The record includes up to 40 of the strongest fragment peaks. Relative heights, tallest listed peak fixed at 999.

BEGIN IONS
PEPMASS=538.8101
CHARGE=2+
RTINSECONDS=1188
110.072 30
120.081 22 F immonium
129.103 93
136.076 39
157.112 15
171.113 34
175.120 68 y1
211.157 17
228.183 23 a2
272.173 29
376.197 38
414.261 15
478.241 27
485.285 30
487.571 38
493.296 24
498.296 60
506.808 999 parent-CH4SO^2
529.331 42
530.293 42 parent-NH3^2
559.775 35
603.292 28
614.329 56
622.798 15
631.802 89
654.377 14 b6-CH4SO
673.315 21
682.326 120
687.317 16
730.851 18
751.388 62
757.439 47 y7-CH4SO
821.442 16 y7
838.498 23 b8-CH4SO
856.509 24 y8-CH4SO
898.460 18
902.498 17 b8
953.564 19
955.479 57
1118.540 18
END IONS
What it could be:
* RVPM[Oxidation]FAIAR - probable, 90%
Molecular formula: C48H81N15O11S
Precursor error: +8.9 ppm
Backbone bonds with an ion: 2 of 8
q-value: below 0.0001
Source protein: Large ribosomal subunit protein eL39 (rpl39e, Q6M0V9)
Residues: 22-30
Residues whose order the peaks leave open: R1-V2, P3-A8
Looks chimeric with: GVPTGSYGFHENVPR (3+, m/z 539.60): 272.173 -> y2, 485.285 -> y4, 614.329 -> y5, 751.388 -> y6, 955.479 -> y8, 1118.540 -> y9

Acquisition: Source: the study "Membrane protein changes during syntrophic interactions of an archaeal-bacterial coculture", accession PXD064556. Organisms in this study: Nitratidesulfovibrio vulgaris str. Hildenborough and Methanococcus maripaludis S2. Experimental condition: material: whole cells; medium: CCMA medium, anaerobic, 37 °C; time: stationary phase. Proteins were digested with trypsin. MS2 spectra: HCD, acquired on Orbitrap Exploris 480.